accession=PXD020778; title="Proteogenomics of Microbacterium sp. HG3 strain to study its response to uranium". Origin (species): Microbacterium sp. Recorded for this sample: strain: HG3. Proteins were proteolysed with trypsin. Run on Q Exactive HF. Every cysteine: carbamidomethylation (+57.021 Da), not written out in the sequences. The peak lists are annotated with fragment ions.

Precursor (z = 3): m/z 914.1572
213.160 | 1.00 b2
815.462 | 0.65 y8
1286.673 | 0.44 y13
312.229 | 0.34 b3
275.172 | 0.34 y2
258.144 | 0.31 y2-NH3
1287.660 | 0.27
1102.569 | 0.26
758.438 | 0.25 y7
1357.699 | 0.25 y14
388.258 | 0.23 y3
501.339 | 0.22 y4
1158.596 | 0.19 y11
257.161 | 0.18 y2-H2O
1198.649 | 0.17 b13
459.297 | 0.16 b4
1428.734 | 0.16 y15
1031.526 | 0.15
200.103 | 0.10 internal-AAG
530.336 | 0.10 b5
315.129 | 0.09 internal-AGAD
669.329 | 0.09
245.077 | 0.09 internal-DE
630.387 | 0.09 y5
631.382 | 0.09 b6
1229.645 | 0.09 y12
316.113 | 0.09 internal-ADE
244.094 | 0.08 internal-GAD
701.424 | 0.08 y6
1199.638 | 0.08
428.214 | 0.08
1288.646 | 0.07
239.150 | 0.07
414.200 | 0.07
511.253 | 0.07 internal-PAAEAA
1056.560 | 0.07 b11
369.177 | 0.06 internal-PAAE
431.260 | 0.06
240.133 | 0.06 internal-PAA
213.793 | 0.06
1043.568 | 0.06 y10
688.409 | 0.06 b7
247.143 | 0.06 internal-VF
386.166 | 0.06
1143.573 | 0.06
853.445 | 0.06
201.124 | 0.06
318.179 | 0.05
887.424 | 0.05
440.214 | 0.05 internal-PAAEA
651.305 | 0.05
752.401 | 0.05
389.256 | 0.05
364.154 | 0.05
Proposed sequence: VIVFATGPAAEAAIAAGADEVGGAELIQK via the M+1 peak
Posterior probability: 90%
Runners-up: none close
Modified residues: none
Theoretical neutral mass: 2738.4491 Da
Matched intensity: 78%